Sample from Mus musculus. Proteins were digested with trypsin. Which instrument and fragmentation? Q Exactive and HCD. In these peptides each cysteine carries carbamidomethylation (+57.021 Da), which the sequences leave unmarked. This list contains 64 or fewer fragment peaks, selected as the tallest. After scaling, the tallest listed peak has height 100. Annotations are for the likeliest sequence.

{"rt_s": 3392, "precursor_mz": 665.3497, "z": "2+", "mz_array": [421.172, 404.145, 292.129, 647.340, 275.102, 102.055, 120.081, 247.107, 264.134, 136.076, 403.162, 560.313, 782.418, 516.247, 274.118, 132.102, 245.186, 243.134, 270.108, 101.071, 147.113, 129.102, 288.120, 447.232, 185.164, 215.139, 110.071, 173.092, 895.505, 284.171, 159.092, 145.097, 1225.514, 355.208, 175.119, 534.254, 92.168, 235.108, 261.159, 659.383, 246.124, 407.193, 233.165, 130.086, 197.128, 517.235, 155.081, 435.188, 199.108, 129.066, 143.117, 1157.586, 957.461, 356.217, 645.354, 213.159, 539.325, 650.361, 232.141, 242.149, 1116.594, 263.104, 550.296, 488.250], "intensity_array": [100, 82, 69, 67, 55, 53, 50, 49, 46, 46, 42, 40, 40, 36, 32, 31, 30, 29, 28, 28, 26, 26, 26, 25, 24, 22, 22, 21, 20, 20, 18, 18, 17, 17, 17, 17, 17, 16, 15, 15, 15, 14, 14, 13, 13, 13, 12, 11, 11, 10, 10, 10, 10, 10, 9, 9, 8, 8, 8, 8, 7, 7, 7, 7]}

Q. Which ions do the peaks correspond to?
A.
ion	m/z
imm(Q)	101.071
imm(H)	110.071
imm(F)	120.081
y1-H2O+	129.102
y1-NH3+	130.086
a2+	145.097
y1+	147.113
b2-H2O+	155.081
b2+	173.092
b3-H2O+	270.108
y2+	284.171
b3+	288.120
y3+	355.208
a4+	407.193
b4+	435.188
y5+	539.325
y6-NH3+	650.361
y7+	782.418
y8+	895.505
b9-H2O+	957.461
y10+	1157.586

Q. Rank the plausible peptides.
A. ATDFIDQALAHK
Conf.: confident
Alternative assignments: none found

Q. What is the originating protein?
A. Dual specificity protein phosphatase 3 (Dusp3, Q9D7X3), residues 105 to 116.

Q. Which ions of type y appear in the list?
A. y1, y2, y3, y5, y7, y8 and y10.